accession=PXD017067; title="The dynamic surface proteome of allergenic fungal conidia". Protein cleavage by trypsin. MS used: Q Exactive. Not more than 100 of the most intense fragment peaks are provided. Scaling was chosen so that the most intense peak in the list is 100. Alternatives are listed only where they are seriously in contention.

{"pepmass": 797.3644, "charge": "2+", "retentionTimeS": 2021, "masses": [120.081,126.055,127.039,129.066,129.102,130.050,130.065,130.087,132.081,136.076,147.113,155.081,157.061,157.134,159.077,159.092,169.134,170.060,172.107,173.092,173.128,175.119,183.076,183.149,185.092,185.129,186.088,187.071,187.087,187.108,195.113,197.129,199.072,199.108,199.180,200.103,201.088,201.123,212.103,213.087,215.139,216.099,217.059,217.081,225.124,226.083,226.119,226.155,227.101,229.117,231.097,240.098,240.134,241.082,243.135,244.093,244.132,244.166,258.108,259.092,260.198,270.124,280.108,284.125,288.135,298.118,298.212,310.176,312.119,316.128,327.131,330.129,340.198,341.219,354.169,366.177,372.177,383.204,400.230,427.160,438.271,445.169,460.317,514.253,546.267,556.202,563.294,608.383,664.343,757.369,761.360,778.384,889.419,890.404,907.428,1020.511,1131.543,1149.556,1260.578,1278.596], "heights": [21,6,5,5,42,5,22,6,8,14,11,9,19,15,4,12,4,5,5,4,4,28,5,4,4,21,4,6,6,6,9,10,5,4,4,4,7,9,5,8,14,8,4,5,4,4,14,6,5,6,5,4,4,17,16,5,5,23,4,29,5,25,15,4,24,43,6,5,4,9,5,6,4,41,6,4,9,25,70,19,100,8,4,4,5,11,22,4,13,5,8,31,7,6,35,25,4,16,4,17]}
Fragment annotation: immonium Y = 136.08 | immonium W = 159.09 | y1 = 175.12 | a2 = 288.14 | b2-H2O = 298.12 | b2 = 316.13 | EEL internal = 372.18 | y3-NH3 = 383.20 | y3 = 400.23 | b3-H2O = 427.16 | b3 = 445.17 | y4-NH3 = 546.27 | b4-H2O = 556.20 | y4 = 563.29 | y5 = 664.34 | y6-NH3 = 761.36 | y6 = 778.38 | y7-H2O = 889.42 | y7-NH3 = 890.40 | y7 = 907.43 | y8 = 1020.51 | y9-H2O = 1131.54 | y9 = 1149.56 | y10-H2O = 1260.58 | y10 = 1278.60
Candidates, best first:
  EWEELENTYPQR | 0.99
Modifications: none
Elemental formula: C70H100N18O25
Order taken from the database: E1-W2, P10-Q11